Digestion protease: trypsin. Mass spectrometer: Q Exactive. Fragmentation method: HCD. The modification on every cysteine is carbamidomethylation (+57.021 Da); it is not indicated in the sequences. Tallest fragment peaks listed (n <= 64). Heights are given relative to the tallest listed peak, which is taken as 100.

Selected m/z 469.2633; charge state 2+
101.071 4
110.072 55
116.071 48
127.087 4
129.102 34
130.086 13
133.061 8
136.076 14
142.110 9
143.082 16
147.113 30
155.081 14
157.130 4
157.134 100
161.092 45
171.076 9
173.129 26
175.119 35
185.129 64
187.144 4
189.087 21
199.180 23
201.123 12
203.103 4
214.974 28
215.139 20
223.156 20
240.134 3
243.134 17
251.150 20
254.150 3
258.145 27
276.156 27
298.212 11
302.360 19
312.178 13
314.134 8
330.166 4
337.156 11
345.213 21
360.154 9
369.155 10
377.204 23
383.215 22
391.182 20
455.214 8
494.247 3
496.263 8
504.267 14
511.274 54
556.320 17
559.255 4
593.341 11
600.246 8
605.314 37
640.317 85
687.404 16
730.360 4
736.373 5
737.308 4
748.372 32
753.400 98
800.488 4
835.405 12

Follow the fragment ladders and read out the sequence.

The precursor ion at m/z 469.2633 carries charge 2+, so its neutral mass is 936.512 Da.

Reading the y ions from the C-terminus, with water plus a proton (19.018) as the start:
y1 175.119: +156.101 = R
y2 312.178: +137.059 = H
y3 383.215: +71.037 = A
y4 511.274: +128.059 = Q
y5 640.317: +129.043 = E
y6 753.400: +113.083 = L/I
MH+ - last y ion: 184.12 = a gap (could be A + L/I, in either order)

The b ladder begins at 1.007 (a proton) and is read from the N-terminus:
b2 185.129: +184.122 = a gap (could be A + L/I, in either order)
b3 298.212: +113.083 = L/I

What the steps support is [gap 184.122]LEQAHR; they leave the rest open. L is written for L/I.

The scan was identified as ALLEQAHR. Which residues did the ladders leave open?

- AL: calculated 184.121, observed 184.122
Calculated mass 936.514 Da; observed 936.512 Da.

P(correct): 99%
Annotated peaks: a2 157.134, y6 753.400, y5 640.317, b2 185.129, Imm-H 110.072, y4 511.274, y1 175.119, y6 2+ 377.204, y3 383.215, internal LE-CO 215.139, internal LE 243.134, y2 312.178, b3 298.212, y6-NH3 736.373, Imm-Q 101.071, y4-NH3 494.247